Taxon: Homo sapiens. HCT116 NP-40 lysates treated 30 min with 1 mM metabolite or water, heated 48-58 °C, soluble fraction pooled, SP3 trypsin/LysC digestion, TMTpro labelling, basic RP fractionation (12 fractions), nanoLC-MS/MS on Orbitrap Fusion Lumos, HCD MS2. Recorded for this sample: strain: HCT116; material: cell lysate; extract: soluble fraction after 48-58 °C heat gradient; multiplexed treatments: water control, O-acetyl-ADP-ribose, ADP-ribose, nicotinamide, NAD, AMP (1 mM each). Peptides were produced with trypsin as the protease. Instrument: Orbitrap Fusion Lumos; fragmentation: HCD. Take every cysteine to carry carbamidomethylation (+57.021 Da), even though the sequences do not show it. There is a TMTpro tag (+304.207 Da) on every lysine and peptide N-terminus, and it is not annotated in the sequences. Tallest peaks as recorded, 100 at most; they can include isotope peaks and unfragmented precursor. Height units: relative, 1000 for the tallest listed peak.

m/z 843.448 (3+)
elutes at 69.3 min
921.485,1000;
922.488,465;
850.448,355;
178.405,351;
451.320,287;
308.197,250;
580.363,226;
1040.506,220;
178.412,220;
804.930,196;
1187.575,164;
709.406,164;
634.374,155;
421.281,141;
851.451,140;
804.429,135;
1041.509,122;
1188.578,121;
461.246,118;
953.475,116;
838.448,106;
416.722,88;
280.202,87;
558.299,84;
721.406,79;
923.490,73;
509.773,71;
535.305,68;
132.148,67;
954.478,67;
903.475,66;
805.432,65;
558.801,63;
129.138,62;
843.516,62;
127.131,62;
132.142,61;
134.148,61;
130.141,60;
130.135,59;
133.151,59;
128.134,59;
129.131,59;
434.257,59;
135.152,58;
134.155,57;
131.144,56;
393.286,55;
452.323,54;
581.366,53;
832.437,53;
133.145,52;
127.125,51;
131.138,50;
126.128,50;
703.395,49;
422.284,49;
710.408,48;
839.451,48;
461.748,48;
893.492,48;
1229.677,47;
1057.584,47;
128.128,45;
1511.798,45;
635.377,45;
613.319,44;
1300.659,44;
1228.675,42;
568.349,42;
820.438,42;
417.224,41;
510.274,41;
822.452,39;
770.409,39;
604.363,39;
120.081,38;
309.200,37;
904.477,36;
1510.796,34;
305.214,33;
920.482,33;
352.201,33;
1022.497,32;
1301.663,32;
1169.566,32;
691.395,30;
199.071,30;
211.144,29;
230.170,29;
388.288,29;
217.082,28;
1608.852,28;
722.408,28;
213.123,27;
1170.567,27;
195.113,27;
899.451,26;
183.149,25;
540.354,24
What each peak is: 451.320 y1 +K; 580.363 y2 +E; 709.406 y3 +E; 838.448 y4 +E; 953.475 y5 +D; 1040.506 y6 +S; 1187.575 y7 +F; 1300.659 y8 +L; 1510.796 y10 +PL; 804.429 y11^2 +P; 434.257 b1 +E; 535.305 b2 +T; 634.374 b3 +V; 721.406 b4 +S; 850.448 b5 +E; 921.485 b6 +A; 1228.675 b9 +PPL; 691.395 y3-H2O; 820.438 y4-H2O; 1022.497 y6-H2O; 1169.566 y7-H2O; 703.395 b4-H2O; 832.437 b5-H2O; 903.475 b6-H2O; 822.452 a5; 893.492 a6; 183.149 int(PL-CO); 195.113 int(PP); 199.071 int(SE-H2O); 211.144 int(PL); 217.082 int(SE); 308.197 int(PPL); 421.281 int(PPLL); 568.349 int(PPLLF); 120.081 F immonium; 305.214 intact tag; 126.128 reporter; 127.125 reporter; 127.131 reporter; 128.128 reporter; 128.134 reporter; 129.131 reporter; 129.138 reporter; 130.135 reporter; 130.141 reporter; 131.138 reporter; 131.144 reporter; 132.142 reporter; 132.148 reporter; 133.145 reporter; 133.151 reporter; 134.148 reporter; 134.155 reporter; 135.152 reporter; 309.200 int(PPL) isotope; 422.284 int(PPLL) isotope; 452.323 y1 isotope; 581.366 y2 isotope; 635.377 b3 isotope; 710.408 y3 isotope; 722.408 b4 isotope; 804.930 y11^2 isotope; 805.432 y11^2 2nd isotope; 839.451 y4 isotope; 851.451 b5 isotope; 904.477 b6-H2O isotope; 922.488 b6 isotope; 923.490 b6 2nd isotope; 954.478 y5 isotope; 1041.509 y6 isotope; 1170.567 y7-H2O isotope; 1188.578 y7 isotope; 1229.677 b9 isotope; 1301.663 y8 isotope; 1511.798 y10 isotope
Proposed peptides:
- ETVSEAPPLLFSDEEEK (very high)
Chemical formula: C100[13C]14H180N20[15N]4O39
Explained intensity: 80%
Residues whose order the peaks leave open: P8-L9